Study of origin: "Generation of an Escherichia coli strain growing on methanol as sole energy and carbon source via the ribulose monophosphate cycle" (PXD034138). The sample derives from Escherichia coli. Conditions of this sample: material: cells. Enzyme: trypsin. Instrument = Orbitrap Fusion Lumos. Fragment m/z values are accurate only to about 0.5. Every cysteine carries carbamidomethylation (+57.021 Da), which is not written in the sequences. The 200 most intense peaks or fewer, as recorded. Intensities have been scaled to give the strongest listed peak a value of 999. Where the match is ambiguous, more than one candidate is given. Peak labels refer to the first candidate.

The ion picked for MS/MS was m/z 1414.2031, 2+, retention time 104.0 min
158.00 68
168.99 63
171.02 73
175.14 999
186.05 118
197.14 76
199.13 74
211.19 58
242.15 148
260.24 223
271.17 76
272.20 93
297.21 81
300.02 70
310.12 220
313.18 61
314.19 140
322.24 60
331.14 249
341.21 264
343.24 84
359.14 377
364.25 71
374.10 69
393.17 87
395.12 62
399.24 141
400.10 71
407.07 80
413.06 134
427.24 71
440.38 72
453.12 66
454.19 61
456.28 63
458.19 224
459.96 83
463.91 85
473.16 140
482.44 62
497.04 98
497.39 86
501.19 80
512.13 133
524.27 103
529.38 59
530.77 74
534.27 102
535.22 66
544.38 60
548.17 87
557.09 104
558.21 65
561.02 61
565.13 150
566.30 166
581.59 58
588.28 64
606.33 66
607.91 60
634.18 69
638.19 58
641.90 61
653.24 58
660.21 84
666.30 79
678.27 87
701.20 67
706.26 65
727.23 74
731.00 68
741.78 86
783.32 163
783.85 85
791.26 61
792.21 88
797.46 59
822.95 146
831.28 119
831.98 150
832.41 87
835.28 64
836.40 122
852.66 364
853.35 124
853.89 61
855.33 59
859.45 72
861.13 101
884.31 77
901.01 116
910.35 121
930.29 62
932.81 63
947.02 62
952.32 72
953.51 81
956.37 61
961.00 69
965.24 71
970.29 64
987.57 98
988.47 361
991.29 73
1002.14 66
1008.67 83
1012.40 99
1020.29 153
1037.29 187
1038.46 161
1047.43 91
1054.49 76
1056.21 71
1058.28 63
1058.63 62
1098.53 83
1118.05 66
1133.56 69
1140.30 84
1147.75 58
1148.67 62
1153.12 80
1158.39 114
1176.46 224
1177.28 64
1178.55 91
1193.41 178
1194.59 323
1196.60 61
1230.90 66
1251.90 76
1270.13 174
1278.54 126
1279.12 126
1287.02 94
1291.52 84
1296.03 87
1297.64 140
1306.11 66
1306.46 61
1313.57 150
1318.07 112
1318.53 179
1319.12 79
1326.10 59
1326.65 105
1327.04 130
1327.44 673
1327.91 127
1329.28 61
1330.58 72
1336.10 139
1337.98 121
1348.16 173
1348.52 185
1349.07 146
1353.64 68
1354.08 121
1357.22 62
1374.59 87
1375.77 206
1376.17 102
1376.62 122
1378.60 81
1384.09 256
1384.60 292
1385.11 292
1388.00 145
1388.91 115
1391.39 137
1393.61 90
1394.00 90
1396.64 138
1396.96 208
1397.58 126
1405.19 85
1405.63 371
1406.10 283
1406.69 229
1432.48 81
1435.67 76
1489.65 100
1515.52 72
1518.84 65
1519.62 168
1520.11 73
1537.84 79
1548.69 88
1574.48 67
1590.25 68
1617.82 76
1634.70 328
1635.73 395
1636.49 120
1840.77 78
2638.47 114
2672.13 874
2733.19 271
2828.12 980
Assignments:
y1-17	158.00
y1	175.14
b3-18	242.15
b3	260.24
y2-18	313.18
y2-17	314.19
y2 or a4	331.14
b4-18	341.21
b4	359.14
b5-18	440.38
b5	458.19
b6	557.09
y5	660.21
b8	727.23
y14^2	783.32
y15-18^2	852.66
b10	991.29
y10	1193.41
y11-17	1291.52
b25^2	1327.44
b13	1375.77
y12-17	1378.60
precursor-18^2	1405.19
y13-17	1435.67
b15	1519.62
y14-17	1548.69
b16-17	1617.82
b16	1634.70
b16 M+1	1635.73
Best hit: DGSVVVLGYTDRIGSDAYNQGLSERR, probability 98%
Mods: none
Molecular formula: C119H191N37O43
Calculated monoisotopic mass: 2826.3896 Da
Precursor mass error: +0.7 ppm
Share of listed intensity explained: 24%
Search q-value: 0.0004
Precursor neutral mass: 2826.392 Da
Residues the ladder does not order: D1-S3, L7-G8, Y9-T10, D11-R12, G14-S15, A17-G21, L22-R25